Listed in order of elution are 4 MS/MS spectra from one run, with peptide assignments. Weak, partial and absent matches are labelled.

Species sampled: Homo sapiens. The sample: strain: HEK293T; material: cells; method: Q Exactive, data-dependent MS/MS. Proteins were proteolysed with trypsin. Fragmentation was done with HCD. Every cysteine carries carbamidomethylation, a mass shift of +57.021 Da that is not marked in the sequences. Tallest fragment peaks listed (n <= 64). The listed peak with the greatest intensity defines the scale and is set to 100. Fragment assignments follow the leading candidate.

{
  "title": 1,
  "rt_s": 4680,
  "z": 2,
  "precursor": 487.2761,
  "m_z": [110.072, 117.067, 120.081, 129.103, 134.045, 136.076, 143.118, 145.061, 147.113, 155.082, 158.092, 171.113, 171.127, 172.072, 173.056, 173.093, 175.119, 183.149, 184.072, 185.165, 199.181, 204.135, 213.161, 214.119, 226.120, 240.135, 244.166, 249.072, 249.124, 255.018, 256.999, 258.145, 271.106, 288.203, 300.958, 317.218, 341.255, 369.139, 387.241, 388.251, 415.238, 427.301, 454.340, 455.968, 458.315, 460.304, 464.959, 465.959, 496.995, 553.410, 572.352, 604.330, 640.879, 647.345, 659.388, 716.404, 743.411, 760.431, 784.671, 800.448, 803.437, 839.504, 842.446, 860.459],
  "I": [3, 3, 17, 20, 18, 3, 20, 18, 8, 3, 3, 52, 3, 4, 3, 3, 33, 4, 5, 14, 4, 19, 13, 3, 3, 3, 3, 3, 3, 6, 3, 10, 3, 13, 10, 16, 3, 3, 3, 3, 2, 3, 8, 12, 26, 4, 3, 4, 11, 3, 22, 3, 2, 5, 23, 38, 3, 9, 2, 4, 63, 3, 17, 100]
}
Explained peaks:
y1: 175.12
y2: 288.20
y5: 572.35
y6: 659.39
y7: 716.40
y8: 803.44
y9: 860.46
b2: 171.11
b3: 258.15
y1-NH3: 158.09
y9-H2O: 842.45
b3-H2O: 240.14
a2: 143.12
int GS-CO: 117.07
int GS: 145.06
int NG: 172.07
Candidate peptides: {"LGSGSNGLLR": 0.99}

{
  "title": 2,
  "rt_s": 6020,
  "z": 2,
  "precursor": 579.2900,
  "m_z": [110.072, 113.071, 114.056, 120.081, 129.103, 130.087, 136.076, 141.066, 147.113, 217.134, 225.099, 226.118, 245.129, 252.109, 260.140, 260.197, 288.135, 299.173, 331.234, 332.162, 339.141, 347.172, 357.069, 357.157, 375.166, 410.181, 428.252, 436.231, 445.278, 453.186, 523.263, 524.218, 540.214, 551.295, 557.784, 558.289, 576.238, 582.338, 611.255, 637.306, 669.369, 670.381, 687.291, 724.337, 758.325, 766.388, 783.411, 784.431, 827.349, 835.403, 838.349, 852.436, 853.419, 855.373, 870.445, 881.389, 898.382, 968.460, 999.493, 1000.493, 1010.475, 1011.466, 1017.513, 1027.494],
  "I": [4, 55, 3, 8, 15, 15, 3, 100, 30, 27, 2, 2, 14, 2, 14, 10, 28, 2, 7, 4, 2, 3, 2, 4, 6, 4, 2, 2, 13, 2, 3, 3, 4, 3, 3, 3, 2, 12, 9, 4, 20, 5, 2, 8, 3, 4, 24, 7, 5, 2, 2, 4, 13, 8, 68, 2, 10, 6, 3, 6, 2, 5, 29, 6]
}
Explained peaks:
y1: 147.11
y2: 260.20
y3: 331.23
y4: 445.28
y5: 582.34
y6: 669.37
y7: 783.41
y8: 870.45
y9: 1017.51
b1: 141.07
b2: 288.14
b3: 375.17
b5: 576.24
b6^2: 357.16
b7: 827.35
b8: 898.38
b9: 1011.47
y1-H2O: 129.10
y1-NH3: 130.09
y4-NH3: 428.25
y7-NH3: 766.39
y8-H2O: 852.44
y8-NH3: 853.42
y9-NH3: 1000.49
a1: 113.07
a2: 260.14
a3: 347.17
int SH: 225.10
int HN: 252.11
int NAL: 299.17
int NSH: 339.14
int SHNA: 410.18
int HNAL: 436.23
int NSHN: 453.19
imm(H): 110.07
imm(F): 120.08
Candidate peptides: {"[Carbamyl]-PFSNSHNALK": 0.99}

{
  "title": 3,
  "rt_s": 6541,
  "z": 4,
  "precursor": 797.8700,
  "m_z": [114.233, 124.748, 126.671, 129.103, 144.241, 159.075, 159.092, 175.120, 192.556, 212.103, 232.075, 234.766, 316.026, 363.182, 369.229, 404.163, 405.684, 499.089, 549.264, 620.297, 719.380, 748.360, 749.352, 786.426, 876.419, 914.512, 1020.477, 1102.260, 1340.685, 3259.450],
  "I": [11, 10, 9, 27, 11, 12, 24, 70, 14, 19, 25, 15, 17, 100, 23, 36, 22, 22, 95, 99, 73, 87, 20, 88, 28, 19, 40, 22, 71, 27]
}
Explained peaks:
y1: 175.12
y3: 363.18
y4: 549.26
y5: 620.30
y6: 748.36
y7: 876.42
y9: 1020.48
b2: 232.08
b4: 404.16
imm(W): 159.09
Candidate peptides: {"ACATKPEELSVHNNVSTQSN[Deamidated]GSQQAWGMR": 0.55, "ACATKPEELSVHN[Deamidated]NVSTQSNGSQQAWGMR": 0.10, "ACATKPEELSVHNN[Deamidated]VSTQSNGSQQAWGMR": 0.10, "ACATKPEELSVHNNVSTQ[Deamidated]SNGSQQAWGMR": 0.05}
The peaks do not settle the modification site.

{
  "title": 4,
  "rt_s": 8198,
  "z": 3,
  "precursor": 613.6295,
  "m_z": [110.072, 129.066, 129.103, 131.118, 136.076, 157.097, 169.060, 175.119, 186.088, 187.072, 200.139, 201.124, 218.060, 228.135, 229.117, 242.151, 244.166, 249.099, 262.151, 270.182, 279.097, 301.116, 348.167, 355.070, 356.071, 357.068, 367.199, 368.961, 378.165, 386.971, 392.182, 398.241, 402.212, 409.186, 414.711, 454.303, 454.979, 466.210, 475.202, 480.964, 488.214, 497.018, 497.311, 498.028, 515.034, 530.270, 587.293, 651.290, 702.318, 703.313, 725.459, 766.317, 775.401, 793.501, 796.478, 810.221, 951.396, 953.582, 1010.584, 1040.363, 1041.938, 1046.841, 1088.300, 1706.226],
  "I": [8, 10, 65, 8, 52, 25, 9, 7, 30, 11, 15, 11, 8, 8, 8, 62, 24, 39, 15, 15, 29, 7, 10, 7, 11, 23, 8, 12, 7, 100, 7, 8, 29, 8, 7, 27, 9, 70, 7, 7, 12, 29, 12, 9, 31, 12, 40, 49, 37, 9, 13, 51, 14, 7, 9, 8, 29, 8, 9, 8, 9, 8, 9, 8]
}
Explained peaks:
y1: 175.12
y2: 262.15
y3: 409.19
y4: 466.21
y6: 651.29
y7: 766.32
y9: 951.40
b2: 157.10
b3: 270.18
b4: 398.24
b5: 497.31
b7: 775.40
y4-CH4SO: 402.21
y5-CH4SO: 530.27
y6-CH4SO: 587.29
y7-CH4SO: 702.32
a2: 129.10
int GQD: 301.12
int VYD: 378.17
int YDL: 392.18
imm(Y): 136.08
Candidate peptides: {"GVIQVYDLGQDGQGM[Oxidation]SR": 0.99}